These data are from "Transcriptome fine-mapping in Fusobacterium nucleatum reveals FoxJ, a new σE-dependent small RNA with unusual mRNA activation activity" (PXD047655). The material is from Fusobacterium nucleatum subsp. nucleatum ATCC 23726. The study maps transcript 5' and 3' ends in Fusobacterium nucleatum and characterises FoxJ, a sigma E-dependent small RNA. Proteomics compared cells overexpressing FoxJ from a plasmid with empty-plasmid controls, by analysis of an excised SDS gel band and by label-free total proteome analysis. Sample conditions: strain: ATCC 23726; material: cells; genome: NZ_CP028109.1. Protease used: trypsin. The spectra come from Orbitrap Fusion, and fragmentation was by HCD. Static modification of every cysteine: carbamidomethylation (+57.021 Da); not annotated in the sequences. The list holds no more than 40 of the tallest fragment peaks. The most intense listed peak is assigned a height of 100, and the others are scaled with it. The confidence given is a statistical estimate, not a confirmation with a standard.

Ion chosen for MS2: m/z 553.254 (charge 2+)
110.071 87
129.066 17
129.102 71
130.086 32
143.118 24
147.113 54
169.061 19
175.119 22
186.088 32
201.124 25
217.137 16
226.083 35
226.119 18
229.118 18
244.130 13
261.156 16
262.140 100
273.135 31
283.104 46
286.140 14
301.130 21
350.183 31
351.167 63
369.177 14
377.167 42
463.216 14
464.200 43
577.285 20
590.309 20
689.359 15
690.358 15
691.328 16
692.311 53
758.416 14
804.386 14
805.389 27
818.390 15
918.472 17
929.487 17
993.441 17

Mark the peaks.
147.113 -> y1 +K | 262.140 -> y2 +D | 377.167 -> y3 +N[Deamidated] | 464.200 -> y4 +S | 577.285 -> y5 +L | 692.311 -> y6 +D | 805.389 -> y7 +I | 129.102 -> y1-H2O | 130.086 -> y1-NH3 | 244.130 -> y2-H2O | 226.083 -> b2-H2O | 283.104 -> b3-H2O | 286.140 -> internal GID

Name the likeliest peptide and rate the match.
ENGIDLSN[Deamidated]DK
ID confidence: almost certain, 99%
Next best: none in contention

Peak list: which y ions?
y1, y2, y3, y4, y5, y6 and y7.

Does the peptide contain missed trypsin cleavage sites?
No missed cleavages.

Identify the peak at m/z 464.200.
The ion y4 gives the peak at m/z 464.200; it corresponds to the last 4 residues (SNDK), charge 1+.